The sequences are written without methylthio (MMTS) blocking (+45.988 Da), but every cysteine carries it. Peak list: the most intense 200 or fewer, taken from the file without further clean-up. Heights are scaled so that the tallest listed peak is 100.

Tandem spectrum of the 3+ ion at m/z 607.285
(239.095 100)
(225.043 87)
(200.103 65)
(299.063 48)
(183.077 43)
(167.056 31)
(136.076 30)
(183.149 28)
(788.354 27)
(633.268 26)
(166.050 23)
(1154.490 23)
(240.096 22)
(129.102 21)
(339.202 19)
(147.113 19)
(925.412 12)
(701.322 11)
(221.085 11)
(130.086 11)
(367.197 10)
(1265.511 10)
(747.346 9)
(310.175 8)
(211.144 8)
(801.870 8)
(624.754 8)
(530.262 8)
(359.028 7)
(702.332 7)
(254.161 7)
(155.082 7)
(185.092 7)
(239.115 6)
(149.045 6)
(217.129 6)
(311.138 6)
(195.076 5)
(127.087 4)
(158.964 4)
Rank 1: AQQPLQGGDHSGNYGYK
Est. probability: 0.99
Next best: n/a
Modified residues: none; Chemical formula: C78H114N24O27; Cleavages seen: 9 of 16; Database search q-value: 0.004; Organism: Homo sapiens; Neutral mass: 1818.833 Da; Residues the ladder does not order: A1-Q2, Q3-Q6, G7-D9, G12-N13
Identified fragments: 147.113 (y1), 310.175 (y2), 367.197 (y3), 530.262 (y4), 701.322 (y6), 788.354 (y7), 925.412 (y8), 1154.490 (y11), 200.103 (b2), 129.102 (y1-H2O), 130.086 (y1-NH3), 1265.511 (y12-NH3), 633.268 (y12-NH3^2+), 801.870 (y15-H2O^2+), 183.077 (b2-NH3), 311.138 (b3-NH3), 183.149 (int. PL-CO), 211.144 (int. PL), 339.202 (int. QPL), 136.076 (immonium Y)

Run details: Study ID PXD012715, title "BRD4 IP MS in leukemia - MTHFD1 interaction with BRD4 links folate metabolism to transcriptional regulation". Sample species: Homo sapiens. Sample details: strain: MV4-11; material: nuclear extract of leukemia cells; treatment: anti-BRD4 pull-down; extract: BRD4 immunopurification, on-bead digest. Protease: trypsin. Instrument used: Q Exactive. Fragmentation used: HCD.